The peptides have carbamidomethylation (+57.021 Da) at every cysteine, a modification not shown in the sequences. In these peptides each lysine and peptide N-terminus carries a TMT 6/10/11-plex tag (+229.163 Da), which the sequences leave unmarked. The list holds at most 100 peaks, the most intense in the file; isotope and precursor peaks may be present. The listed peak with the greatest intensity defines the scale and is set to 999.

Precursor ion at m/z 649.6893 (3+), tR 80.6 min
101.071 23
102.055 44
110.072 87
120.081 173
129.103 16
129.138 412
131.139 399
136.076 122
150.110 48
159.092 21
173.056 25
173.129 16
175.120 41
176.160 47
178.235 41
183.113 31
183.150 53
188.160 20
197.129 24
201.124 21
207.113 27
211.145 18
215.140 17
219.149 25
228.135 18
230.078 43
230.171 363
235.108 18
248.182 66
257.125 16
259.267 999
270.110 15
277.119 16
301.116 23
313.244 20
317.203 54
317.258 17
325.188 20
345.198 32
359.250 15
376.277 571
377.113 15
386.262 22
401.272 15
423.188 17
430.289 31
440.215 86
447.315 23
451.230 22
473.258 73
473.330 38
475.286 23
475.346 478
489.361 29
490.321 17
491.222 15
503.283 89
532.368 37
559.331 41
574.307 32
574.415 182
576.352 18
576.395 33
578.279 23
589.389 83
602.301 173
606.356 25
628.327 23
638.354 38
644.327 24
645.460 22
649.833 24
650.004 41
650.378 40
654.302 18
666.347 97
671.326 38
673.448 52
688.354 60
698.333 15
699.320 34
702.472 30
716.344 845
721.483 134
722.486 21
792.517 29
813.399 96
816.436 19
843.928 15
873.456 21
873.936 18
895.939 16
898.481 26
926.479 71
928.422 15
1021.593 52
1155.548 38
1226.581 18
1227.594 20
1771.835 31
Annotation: 376.28 y1, 475.35 y2, 574.42 y3, 721.48 y4, 792.52 y5, 1021.59 y7, 345.20 b1, 473.26 b2, 602.30 b3, 716.34 b4, 813.40 b5, 926.48 b6, 1155.55 b8, 1226.58 b9, 359.25 y1-NH3, 559.33 y8-NH3^2, 698.33 b4-H2O, 699.32 b4-NH3, 317.20 a1, 574.31 a3, 898.48 a6, 183.15 int PL-CO, 211.15 int PL, 228.14 int LN, 230.08 int ND, 301.12 int NDA, 325.19 int NPL, 440.22 int PLND, 101.07 imm(Q), 102.06 imm(E), 120.08 imm(F), 230.17 cleaved tag, 129.14 tag reporter, 131.14 tag reporter, 722.49 y4 iso1, 1227.59 b9 iso1
Candidate peptides:
- DQENPLNDAFVVK (99%)
Mods: only the fixed ones
Chemical formula: C81[13C]8H141N19[15N]2O27
Backbone bonds with an ion: 11 of 12
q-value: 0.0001
Organism: Bacillus subtilis
Measured neutral mass: 1946.046 Da
Residues the ladder does not order: N7-D8

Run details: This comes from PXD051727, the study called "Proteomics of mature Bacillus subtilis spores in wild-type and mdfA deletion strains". The sample was sourced from Bacillus subtilis PY79. Protein cleavage by trypsin. Recorded on Orbitrap Fusion.